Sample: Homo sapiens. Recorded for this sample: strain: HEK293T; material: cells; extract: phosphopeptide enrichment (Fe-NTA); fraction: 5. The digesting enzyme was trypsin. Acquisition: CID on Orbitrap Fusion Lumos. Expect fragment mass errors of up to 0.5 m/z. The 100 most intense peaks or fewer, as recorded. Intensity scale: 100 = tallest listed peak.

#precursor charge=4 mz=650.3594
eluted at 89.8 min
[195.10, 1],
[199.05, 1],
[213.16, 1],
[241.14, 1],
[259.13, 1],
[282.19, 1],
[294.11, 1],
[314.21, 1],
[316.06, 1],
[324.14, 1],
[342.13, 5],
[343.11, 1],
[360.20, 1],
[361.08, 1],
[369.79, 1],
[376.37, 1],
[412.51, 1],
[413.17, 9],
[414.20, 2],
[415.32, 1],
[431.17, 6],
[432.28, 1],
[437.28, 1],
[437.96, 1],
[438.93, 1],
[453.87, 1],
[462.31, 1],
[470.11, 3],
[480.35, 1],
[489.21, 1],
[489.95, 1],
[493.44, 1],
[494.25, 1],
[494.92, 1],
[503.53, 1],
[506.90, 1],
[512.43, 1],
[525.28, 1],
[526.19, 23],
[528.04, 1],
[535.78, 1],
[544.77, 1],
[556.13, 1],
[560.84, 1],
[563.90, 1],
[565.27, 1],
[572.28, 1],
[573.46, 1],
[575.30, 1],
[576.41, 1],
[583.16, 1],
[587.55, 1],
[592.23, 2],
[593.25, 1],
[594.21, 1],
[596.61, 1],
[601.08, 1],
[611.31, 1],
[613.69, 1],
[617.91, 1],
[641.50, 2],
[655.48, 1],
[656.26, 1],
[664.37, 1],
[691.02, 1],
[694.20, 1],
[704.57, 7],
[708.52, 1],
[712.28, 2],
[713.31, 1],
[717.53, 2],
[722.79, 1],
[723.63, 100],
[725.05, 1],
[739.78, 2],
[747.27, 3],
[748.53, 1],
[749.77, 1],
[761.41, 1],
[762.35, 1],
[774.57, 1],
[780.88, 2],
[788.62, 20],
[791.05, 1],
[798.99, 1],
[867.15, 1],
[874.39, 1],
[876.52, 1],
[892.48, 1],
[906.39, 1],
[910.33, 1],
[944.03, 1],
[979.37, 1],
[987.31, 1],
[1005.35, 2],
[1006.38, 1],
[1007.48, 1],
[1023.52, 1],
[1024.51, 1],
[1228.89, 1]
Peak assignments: 704.57 y8++, 788.62 y10++, 526.19 y10+++, 723.63 y16+++, 747.27 y17+++, 780.88 y18+++, 431.17 b4, 712.28 b7, 342.13 b3-H2O, 413.17 b4-H2O, 414.20 b4-H2O 13C, 432.28 b4 13C, 713.31 b7 13C
Top candidate: [+42.0106]-SETAPLAPTIPAPAEK[+229.1629]T[+79.9663]PVK[+229.1629]
How sure: 99%
Lower-ranked matches: none
Modifications: acetylation on the N-terminus, a TMT 6/10/11-plex tag on K16, phosphorylation on T17 and a TMT 6/10/11-plex tag on K20
Elemental formula: C109[13C]8H195N24[15N]2O37P
Matched intensity: 80%
Bond coverage: 6 of 19
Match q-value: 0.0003
Taxon: Homo sapiens
Order not fixed by the main ion series: S1-E2, P5-A7, P8-I10, P11-A12, P13-K20